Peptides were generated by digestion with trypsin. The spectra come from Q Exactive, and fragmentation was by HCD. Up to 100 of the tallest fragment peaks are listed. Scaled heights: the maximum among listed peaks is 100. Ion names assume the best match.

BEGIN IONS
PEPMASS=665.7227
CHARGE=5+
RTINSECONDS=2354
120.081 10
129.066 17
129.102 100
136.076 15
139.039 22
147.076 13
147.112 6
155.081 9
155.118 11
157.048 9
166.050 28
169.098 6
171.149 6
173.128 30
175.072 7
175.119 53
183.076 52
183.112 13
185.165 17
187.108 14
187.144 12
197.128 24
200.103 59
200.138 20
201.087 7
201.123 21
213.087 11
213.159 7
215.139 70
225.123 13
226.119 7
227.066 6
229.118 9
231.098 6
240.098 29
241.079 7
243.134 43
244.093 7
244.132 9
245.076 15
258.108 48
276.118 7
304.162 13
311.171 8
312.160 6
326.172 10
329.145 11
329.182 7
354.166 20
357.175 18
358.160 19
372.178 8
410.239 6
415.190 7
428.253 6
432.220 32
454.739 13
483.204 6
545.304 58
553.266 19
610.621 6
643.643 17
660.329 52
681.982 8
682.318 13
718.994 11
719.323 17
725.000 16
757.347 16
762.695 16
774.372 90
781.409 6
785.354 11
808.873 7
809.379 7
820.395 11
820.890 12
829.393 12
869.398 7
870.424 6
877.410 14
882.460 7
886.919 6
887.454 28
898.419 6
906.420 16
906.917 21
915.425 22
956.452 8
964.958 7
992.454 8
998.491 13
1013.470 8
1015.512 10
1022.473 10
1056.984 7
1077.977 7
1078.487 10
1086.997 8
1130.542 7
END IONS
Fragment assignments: y(1) +R 175.119, y(2) +E 304.162, y(3) +Q 432.220, y(4) +L 545.304, y(5) +D 660.329, y(6) +N 774.372, y(7) +L 887.454, y(8) +Q 1015.512, y(9) +D 1130.542, y(13)²⁺ 808.873, y(14)²⁺ +H 877.410, y(16)²⁺ +TE 992.454, y(17)²⁺ +E 1056.984, b(2) +AQ 200.103, b(3) +E 329.145, y(3)-NH3 415.190, y(6)-NH3 757.347, y(7)-NH3 870.424, y(8)-NH3 998.491, b(2)-NH3 183.076, b(5)-H2O 553.266, internal EAK-H2O 311.171, internal EAK 329.182, internal ELE-H2O 354.166, internal DQL 357.175, internal ELE 372.178, internal EAKV 428.253, y(13)²⁺ M+1 809.379
Top hit: AQELEAKVETLETEHNEKDDQLNDLQER
Match confidence: secure
Molecular formula: C137H222N40O56
Theoretical neutral mass: 3323.5753 Da
Precursor mass error: +0.5 ppm
Explained intensity: 37%
Bonds covered: 15 of 27
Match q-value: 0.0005
Observed mass: 3323.577 Da
Residues the ladder does not order: A1-Q2, L4-L11, T13-E14, N16-D19